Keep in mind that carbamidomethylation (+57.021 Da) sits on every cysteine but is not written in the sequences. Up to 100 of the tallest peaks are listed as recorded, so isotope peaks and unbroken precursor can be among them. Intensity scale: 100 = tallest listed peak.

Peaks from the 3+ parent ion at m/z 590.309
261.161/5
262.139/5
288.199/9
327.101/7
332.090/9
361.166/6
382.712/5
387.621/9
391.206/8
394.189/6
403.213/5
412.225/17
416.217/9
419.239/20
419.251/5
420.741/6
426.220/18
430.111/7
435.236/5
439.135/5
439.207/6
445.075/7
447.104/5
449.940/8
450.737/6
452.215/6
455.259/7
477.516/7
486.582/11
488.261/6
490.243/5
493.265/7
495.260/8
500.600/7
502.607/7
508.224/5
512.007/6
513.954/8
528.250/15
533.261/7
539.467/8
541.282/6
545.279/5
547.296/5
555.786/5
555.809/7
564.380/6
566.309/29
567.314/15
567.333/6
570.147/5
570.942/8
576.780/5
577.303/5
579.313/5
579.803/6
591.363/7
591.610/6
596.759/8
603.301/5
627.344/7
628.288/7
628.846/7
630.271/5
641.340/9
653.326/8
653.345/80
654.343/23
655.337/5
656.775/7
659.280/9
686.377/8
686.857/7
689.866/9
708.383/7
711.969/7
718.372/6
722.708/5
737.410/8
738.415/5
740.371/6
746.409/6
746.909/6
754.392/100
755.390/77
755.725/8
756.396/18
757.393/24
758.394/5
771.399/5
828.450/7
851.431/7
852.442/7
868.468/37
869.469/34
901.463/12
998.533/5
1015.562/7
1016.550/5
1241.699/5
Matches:
#1 NYIHINLFTSFMLR | 0.99
Chemical formula: C83H125N21O20S
Theoretical neutral mass: 1767.9130 Da
Intensity explained: 51%
Cleavages seen: 10 of 13
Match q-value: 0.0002
Protein: Gastric inhibitory polypeptide receptor (GIPR, P48546)
Taxon: Homo sapiens
Neutral mass: 1767.905 Da
Order not shown by the fragments: N1-Y2, N6-L7, L13-R14
Annotation: y2 (288.20); y3 (419.24); y4 (566.31); y5 (653.35); y6 (754.39); y7 (901.46); y11(2+) (689.87); y12(2+) (746.41); b4 (528.25); b5 (641.34); b7 (868.47); y9-H2O(2+) (555.79); y12-H2O(2+) (737.41); b7-NH3 (851.43); b7-NH3(2+) (426.22); LF internal (261.16); y4 13C (567.31); y5 13C (654.34); y12(2+) 13C (746.91); y6 13C (755.39); y6 13C2 (756.40); b7-NH3 13C (852.44); b7 13C (869.47)

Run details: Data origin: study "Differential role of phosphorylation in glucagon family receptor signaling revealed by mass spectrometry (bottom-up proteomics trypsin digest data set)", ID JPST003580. The sample comes from Homo sapiens. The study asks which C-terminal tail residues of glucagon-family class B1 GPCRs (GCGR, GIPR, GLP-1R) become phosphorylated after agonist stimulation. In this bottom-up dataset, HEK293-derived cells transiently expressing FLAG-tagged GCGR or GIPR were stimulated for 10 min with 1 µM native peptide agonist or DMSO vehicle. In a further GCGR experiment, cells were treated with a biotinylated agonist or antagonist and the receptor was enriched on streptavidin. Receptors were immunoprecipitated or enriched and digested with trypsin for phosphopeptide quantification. Experimental condition: strain: FreeStyle 293-F; material: cells; treatment: vehicle (DMSO); time: 10 min. Digestion of the proteins employed trypsin.